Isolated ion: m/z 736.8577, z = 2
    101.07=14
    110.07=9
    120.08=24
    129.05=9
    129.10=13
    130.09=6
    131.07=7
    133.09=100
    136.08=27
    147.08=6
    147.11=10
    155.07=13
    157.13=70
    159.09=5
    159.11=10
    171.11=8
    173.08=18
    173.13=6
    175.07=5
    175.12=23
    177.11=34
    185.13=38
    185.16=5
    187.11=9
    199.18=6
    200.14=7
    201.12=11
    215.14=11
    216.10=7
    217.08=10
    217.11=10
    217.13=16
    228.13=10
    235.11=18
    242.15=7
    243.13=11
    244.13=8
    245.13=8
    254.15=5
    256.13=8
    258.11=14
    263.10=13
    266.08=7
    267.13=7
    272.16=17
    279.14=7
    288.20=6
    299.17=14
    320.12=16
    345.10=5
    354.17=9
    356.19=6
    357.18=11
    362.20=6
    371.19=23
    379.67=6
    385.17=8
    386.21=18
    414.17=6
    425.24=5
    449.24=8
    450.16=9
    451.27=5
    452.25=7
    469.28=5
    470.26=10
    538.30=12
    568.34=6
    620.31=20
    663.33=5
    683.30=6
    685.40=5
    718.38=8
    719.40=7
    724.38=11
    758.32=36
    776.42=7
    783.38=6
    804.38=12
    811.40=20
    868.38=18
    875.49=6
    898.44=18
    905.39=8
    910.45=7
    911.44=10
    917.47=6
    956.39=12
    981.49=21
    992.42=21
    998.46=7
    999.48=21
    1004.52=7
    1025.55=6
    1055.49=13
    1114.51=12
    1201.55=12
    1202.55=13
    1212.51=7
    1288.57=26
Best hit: ALSSDTSSWSYLR
Match probability: 99%
Modifications: none
Elemental formula: C64H97N17O23
Error: +4.4 ppm
Explained intensity: 27%
Cleavages seen: 11 of 12
Observed mass: 1471.701 Da
Peak labels: 157.13 a2+ | 185.13 b2+ | 136.08 imm(Y) | 1288.57 y11+ | 175.12 y1+ | 999.48 y8+ | 811.40 y6+ | 898.44 y7+ | 272.16 b3+ | 1202.55 y10+ 13C | 538.30 y4+ | 1201.55 y10+ | 1114.51 y9+ | 724.38 y5+ | 288.20 y2+ | 451.27 y3+ | 159.09 imm(W) | 254.15 b3-H2O+
Likely co-fragmented peptide: DFGYSFPC(+57.02)DGPGR (2+), giving 263.10 b2+ | 320.12 b3+ | 386.21 y4+ | 758.32 y7+ | 905.39 y8+ | 992.42 y9+ | 1212.51 y11+

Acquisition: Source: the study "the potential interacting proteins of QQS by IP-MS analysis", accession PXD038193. Source organism: Arabidopsis thaliana. Sample details: material: anthers; time: flower stage 12-15; genotype: QQS overexpression (35S:QQS-Flag); extract: anti-FLAG immunoprecipitation. The protease here was trypsin. MS2 spectra: HCD, acquired on LTQ.